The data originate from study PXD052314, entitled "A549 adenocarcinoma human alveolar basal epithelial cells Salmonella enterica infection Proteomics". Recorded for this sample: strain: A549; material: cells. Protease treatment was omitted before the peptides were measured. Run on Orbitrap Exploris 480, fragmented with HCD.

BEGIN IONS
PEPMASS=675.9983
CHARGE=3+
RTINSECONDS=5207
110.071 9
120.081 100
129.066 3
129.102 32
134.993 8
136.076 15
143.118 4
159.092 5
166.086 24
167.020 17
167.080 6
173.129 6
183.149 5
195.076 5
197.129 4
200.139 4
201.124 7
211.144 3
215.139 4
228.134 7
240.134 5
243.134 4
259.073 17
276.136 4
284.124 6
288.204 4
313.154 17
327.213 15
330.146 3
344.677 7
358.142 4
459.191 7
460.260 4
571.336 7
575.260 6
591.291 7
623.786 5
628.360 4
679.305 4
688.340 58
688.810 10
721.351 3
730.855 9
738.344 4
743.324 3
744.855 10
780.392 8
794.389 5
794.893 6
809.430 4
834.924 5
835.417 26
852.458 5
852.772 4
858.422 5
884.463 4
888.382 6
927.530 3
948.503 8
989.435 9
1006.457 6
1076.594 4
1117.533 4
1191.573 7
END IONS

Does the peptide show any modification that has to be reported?
Yes. Reportable: cyclisation to pyroglutamate on the N-terminus and oxidation on M2.

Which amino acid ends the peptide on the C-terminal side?
Leucine or isoleucine, i.e. L/I.

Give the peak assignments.
288.204  y2
460.260  y4
591.291  y5
688.340  y6
344.677  y6 2+
835.417  y7
948.503  y8
1076.594  y9
834.924  y14 2+
884.463  y15 2+
259.073  b2
358.142  b3
459.191  b4
1191.573  b10
195.076  b2-CH4SO
330.146  a3
173.129  int VT-CO
201.124  int VT
276.136  int FQ
120.081  imm. F

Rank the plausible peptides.
[Gln->pyro-Glu]-QM[Oxidation]VTTDFQKIFPMGDRL, very high